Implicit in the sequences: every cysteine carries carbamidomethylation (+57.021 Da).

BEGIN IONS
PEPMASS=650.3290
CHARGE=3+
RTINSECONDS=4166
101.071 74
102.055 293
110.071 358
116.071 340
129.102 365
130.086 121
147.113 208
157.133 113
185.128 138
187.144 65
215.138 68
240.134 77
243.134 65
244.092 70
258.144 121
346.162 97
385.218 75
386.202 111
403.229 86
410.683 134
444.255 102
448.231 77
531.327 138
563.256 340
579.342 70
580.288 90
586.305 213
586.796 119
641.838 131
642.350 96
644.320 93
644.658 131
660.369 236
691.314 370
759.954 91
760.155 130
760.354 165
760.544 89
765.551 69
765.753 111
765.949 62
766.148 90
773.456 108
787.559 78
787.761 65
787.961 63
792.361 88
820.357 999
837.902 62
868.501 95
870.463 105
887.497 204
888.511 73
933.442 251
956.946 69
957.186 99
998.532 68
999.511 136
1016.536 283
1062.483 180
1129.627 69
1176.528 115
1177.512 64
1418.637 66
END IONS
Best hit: RQYDQEIENLEKQQK
Match probability: 99%
Error: +0.1 ppm; Intensity explained: 66%; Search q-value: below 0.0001; Protein match: STE20-like serine/threonine-protein kinase (SLK, Q9H2G2); Location: 872-886; Species: Homo sapiens; Precursor neutral mass: 1947.965 Da; Order taken from the database: R1-Y3
Peak identities: 101.071 is imm. Q, 102.055 is imm. E, 129.102 is y1-H2O, 130.086 is y1-NH3, 147.113 is y1, 215.138 is internal-EI-CO, 243.134 is internal-EI, 244.092 is internal-DQ, 258.144 is y2-NH3, 346.162 is b5^2, 385.218 is y3-H2O, 386.202 is y3-NH3, 403.229 is y3, 410.683 is b6^2, 444.255 is y7^2, 448.231 is b3, 531.327 is y4, 563.256 is b4, 642.350 is y5-H2O, 644.320 is parent-H2O^3, 644.658 is parent-NH3^3, 660.369 is y5, 691.314 is b5, 773.456 is y6, 792.361 is a6, 820.357 is b6, 837.902 is b13^2, 870.463 is y7-NH3, 887.497 is y7, 933.442 is b7, 998.532 is y8-H2O, 999.511 is y8-NH3, 1016.536 is y8, 1062.483 is b8, 1129.627 is y9, 1176.528 is b9, 1418.637 is b11

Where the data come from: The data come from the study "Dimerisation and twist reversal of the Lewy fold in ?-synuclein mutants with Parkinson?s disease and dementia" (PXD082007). The sample was prepared from Homo sapiens. The enzyme used for digestion was trypsin. Spectra were acquired by HCD fragmentation.